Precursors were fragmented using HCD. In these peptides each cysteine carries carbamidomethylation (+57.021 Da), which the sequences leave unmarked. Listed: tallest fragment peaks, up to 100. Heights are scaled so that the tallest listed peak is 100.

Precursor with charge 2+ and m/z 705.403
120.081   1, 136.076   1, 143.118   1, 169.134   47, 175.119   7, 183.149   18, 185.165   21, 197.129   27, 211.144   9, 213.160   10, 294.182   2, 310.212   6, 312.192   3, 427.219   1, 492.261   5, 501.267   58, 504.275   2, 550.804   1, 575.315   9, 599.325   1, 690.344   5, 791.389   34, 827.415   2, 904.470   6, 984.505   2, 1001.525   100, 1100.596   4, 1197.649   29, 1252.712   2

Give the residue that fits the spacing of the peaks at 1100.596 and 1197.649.
The separation is 97.053, consistent with proline (P) at residue mass 97.053.

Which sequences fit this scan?
LVPVPITN[Deamidated]ATLDR
Chance of being right: 0.99
Runners-up: none in contention

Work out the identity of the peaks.
169.134 (int(VP-CO)); 175.119 (y1); 183.149 (int(PI-CO)); 185.165 (a2); 197.129 (int(VP)); 211.144 (int(PI)); 213.160 (b2); 294.182 (int(PVP)); 310.212 (b3); 312.192 (int(PIT)); 427.219 (int(PITN[Deamidated])); 492.261 (y9-H2O++); 501.267 (y9++); 504.275 (y4); 550.804 (y10++); 575.315 (y5); 599.325 (y11++); 690.344 (y6); 791.389 (y7); 904.470 (y8); 984.505 (y9-NH3); 1001.525 (y9); 1100.596 (y10); 1197.649 (y11)

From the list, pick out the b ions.
b2 and b3.